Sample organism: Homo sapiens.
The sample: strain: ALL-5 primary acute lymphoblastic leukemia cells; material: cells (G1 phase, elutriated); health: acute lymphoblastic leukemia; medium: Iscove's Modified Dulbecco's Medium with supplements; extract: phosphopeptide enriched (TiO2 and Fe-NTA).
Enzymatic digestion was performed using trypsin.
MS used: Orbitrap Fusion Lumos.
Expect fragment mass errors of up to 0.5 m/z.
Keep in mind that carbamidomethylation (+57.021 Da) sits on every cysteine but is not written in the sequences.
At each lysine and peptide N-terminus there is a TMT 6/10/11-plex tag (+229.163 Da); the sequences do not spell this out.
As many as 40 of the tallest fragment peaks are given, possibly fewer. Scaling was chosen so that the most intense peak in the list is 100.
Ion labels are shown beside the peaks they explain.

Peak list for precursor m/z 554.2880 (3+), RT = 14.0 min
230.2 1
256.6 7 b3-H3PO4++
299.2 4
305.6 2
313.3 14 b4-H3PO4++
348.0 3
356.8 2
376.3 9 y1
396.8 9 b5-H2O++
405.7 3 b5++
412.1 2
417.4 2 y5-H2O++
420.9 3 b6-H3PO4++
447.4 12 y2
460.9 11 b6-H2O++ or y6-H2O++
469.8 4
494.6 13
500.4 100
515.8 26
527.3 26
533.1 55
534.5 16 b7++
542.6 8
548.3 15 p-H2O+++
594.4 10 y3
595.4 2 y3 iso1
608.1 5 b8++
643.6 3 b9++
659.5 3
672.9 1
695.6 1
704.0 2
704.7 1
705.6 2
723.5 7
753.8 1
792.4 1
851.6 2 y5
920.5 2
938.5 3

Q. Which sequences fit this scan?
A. RGS[Phospho]LSQEM[Oxidation]AK - fairly high, 95%

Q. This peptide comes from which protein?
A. Biorientation of chromosomes in cell division protein 1-like 1 (BOD1L1, Q8NFC6), residues 1075 to 1084.

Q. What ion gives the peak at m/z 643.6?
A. Assignment for m/z 643.6: b9++, i.e. the first 9 residues (RGSLSQEMA), charge 2+.

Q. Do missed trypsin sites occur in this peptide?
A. 1, C-terminal to R1.